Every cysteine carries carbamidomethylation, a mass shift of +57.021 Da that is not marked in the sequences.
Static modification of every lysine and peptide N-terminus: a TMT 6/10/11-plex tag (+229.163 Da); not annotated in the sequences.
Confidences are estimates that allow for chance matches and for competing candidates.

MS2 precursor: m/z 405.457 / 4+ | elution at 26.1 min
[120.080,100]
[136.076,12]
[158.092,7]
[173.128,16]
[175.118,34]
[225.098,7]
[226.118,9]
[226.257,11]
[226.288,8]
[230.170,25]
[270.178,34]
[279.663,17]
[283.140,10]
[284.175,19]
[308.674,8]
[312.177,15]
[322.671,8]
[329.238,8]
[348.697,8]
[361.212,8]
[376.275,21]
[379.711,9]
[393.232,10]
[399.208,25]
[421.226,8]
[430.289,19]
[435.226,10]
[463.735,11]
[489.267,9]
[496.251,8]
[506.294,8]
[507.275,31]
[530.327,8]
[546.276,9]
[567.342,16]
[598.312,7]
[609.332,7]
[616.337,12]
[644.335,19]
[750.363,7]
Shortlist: {"YNHPQGFFSHR": "99%"}
Modified residues: only the fixed ones
Formula: C72[13C]4H104N21[15N]O18
Theoretical neutral mass: 1617.8003 Da
Backbone bonds with an ion: 9 of 10
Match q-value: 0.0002
Source protein: THO complex subunit 5 (THOC5, Q13769)
Species: Homo sapiens
Stretches of unproven order: P4-Q5
Marked peaks:
120.080  imm. F
136.076  imm. Y
158.092  y1-NH3
175.118  y1
225.098  int(SH)
226.118  int(PQ)
230.170  intact tag
283.140  int(PQG)
312.177  y2
322.671  b3++
393.232  b1
399.208  y3
435.226  b5++
463.735  b6++
489.267  b2-H2O
507.275  b2
546.276  y4
616.337  a3
644.335  b3
750.363  y6

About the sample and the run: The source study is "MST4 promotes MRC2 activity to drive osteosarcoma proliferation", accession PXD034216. Sample species: Homo sapiens. The protein sample was treated with trypsin for digestion. Instrument = Orbitrap Fusion; fragmentation = HCD.